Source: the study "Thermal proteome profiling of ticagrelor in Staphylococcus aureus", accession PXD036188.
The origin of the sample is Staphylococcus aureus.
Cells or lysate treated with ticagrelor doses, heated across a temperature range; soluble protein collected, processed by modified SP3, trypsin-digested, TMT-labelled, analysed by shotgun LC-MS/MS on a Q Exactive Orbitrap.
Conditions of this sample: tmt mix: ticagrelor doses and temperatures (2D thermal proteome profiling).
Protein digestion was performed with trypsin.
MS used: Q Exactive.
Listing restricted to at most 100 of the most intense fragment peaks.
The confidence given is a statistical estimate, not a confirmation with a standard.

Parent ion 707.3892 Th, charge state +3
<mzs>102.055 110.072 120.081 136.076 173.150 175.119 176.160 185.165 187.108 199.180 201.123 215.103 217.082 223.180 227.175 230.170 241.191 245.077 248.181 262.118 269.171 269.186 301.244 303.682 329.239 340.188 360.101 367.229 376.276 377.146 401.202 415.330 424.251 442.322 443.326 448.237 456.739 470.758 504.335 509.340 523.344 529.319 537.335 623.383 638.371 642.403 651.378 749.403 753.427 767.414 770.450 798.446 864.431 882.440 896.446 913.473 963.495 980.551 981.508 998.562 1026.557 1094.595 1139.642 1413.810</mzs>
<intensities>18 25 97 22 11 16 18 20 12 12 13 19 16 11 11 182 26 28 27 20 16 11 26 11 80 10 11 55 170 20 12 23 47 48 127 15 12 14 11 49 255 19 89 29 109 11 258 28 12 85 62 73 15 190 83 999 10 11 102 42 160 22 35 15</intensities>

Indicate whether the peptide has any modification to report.
Yes. The peptide carries the following: a TMT 6/10/11-plex tag on the N-terminus and a TMT 6/10/11-plex tag on K14.

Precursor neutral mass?
2119.146 Da, which is the difference m/z − 1.00728 multiplied by 3.

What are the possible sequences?
(tmt)-HGLNFDLLVDEDFK(tmt)
ID confidence: 99%
Runners-up: -

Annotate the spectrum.
376.276 y1+, 523.344 y2+, 638.371 y3+, 767.414 y4+, 882.440 y5+, 981.508 y6+, 1094.595 y7+, 367.229 b1+, 424.251 b2+, 537.335 b3+, 269.171 b3++, 651.378 b4+, 798.446 b5+, 913.473 b6+, 1026.557 b7+, 1139.642 b8+, 749.403 y4-H2O+, 864.431 y5-H2O+, 963.495 y6-H2O+, 896.446 b6-NH3+, 448.237 b6-H2O++, 509.340 a3+, 623.383 a4+, 770.450 a5+, 998.562 a7+, 187.108 int. VD-CO, 199.180 int. LL-CO, 215.103 int. VD, 217.082 int. DE-CO, 227.175 int. LL, 245.077 int. DE, 262.118 int. NF, 360.101 int. DED, 377.146 int. NFD, 102.055 imm(E), 110.072 imm(H), 120.081 imm(F), 230.170 intact tag

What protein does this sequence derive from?
thioredoxin-dependent peroxiredoxin (EIH03_06550, A0AB37XS43), residues 83 to 96 (shared; other genes: 5).

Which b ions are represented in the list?
b1, b2, b3, b4, b5, b6, b7 and b8.

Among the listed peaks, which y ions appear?
y1, y2, y3, y4, y5, y6 and y7.

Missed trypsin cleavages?
None were missed.